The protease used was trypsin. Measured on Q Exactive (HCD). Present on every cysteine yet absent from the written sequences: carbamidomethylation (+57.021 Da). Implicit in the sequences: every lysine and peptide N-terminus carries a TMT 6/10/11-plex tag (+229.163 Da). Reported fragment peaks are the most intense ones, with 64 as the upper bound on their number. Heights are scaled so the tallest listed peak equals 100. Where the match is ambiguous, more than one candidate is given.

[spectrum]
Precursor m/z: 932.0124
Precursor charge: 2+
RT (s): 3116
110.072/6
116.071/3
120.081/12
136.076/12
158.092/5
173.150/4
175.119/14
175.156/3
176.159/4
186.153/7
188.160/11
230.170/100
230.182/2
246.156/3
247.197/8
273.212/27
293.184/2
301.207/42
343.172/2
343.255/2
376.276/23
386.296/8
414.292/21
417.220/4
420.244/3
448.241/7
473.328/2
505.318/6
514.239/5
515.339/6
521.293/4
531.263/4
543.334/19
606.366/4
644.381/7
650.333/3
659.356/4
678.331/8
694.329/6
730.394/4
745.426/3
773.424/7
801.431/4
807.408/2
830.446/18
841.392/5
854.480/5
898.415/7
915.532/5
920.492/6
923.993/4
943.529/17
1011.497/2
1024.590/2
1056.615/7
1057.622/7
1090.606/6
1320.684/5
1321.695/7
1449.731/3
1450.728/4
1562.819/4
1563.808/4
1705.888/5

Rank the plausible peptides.
ALETEGLLLYNGNAR (almost certain, 99%)

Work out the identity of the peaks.
136.08 (immonium Y), 158.09 (y1-NH3), 175.12 (y1), 230.17 (intact tag), 246.16 (y2), 273.21 (a1), 301.21 (b1), 343.17 (y3-NH3), 386.30 (a2), 414.29 (b2), 417.22 (y4), 514.24 (y5-NH3), 515.34 (a3), 531.26 (y5), 543.33 (b3), 644.38 (b4), 694.33 (y6), 745.43 (a5), 773.42 (b5), 807.41 (y7), 830.45 (b6), 915.53 (a7), 920.49 (y8), 943.53 (b7), 1056.62 (b8), 1057.62 (b8 M+1), 1090.61 (y10), 1320.68 (y12), 1321.70 (y12 M+1), 1449.73 (y13), 1450.73 (y13 M+1), 1562.82 (y14)

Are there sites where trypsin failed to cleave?
No.